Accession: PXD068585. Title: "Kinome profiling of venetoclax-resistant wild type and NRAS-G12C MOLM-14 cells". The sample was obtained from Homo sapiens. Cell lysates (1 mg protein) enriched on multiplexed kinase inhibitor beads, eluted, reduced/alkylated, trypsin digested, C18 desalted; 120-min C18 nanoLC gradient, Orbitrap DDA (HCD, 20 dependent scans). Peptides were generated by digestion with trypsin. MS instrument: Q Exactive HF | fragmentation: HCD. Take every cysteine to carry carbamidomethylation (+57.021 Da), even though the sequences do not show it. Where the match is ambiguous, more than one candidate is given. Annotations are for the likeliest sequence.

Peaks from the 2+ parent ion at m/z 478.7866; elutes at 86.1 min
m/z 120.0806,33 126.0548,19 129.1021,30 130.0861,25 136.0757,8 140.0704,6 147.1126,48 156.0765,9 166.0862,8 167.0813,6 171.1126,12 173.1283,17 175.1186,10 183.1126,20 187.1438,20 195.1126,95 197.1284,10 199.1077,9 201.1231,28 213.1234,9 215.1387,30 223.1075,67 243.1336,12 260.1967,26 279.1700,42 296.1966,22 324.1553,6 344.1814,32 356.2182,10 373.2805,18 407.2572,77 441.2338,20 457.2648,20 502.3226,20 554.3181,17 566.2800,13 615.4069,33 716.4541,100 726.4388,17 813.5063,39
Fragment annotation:
y1-H2O 129.1021
y1-NH3 130.0861
y1 147.1126
internal PT-CO 171.1126
internal TL-CO 187.1438
internal TL-H2O 197.1284
internal PT 199.1077
a2 213.1234
internal TL 215.1387
b2-H2O 223.1075
internal LE 243.1336
y2 260.1967
b3-H2O 324.1553
internal TLE 344.1814
internal LEI 356.2182
y3 373.2805
y7²⁺ 407.2572
internal PTLE 441.2338
internal TLEI 457.2648
y4 502.3226
internal PTLEI 554.3181
b5-H2O 566.2800
y5 615.4069
y6 716.4541
y7 813.5063
Call: [+42.0106]-TPTLEILK
How sure: good, 90%
Monoisotopic mass: 955.5590 Da
Precursor error: -0.4 ppm
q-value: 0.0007
Source protein: Tyrosine-protein kinase Fes/Fps (FES, P07332)
Organism: Homo sapiens
Measured neutral mass: 955.559 Da
Residues the ladder does not order: none